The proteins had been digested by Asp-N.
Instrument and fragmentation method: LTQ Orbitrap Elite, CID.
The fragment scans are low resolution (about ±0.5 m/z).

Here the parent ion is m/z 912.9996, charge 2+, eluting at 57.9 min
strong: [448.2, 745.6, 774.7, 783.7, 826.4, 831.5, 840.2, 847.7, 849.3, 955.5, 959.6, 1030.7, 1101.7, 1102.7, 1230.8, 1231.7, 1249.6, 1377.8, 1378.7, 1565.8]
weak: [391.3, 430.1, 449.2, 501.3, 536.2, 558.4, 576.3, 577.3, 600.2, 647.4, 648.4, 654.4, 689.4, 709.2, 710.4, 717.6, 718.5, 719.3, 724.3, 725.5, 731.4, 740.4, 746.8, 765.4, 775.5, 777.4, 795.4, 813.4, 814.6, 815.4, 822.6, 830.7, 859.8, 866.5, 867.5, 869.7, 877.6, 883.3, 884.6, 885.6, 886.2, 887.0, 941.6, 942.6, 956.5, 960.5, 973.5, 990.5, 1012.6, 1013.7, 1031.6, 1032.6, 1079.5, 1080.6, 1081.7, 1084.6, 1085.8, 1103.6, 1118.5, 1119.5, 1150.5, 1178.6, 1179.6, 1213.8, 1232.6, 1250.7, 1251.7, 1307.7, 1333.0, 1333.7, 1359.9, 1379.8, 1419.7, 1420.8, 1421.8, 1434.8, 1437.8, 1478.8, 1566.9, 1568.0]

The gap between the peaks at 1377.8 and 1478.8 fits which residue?
gap=101.0; residue=threonine (T); residue mass=101.0

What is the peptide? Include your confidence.
MKSTFEAAGRVAKGMLK
Assignment confidence: 90%

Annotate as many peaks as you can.
391.3: y3
430.1: b4-H2O
448.2: b4 or y4
558.4: y5-H2O
576.3: y5
647.4: y6
689.4: y13++ or b13++
724.3: b6
725.5: b6 isotope
740.4: y14++
777.4: b7-H2O
783.7: y15++ or b15++
795.4: b7
840.2: b16++
847.7: y16++
866.5: b8
884.6: y8-H2O
941.6: y9-H2O
942.6: y9-NH3
959.6: y9
960.5: y9 isotope
1012.6: y10-H2O
1030.7: y10
1031.6: y10 isotope
1079.5: b10
1080.6: b10 isotope
1101.7: y11
1178.6: b11
1179.6: b11 isotope
1230.8: y12
1231.7: b12-H2O
1249.6: b12
1250.7: b12 isotope
1377.8: y13
1378.7: y13 isotope
1434.8: b14
1478.8: y14
1565.8: y15 or b15

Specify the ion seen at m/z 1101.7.
The signal at m/z 1101.7 is annotated y11: the last 11 residues (AAGRVAKGMLK), charge 1+.

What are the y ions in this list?
y3, y5, y6, y9, y10, y11, y12, y13, y14 and y16.

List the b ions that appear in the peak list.
b6, b7, b8, b10, b11, b12, b14 and b16.

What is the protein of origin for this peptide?
2-isopropylmalate synthase (leu3, O59736), residues 1 to 17.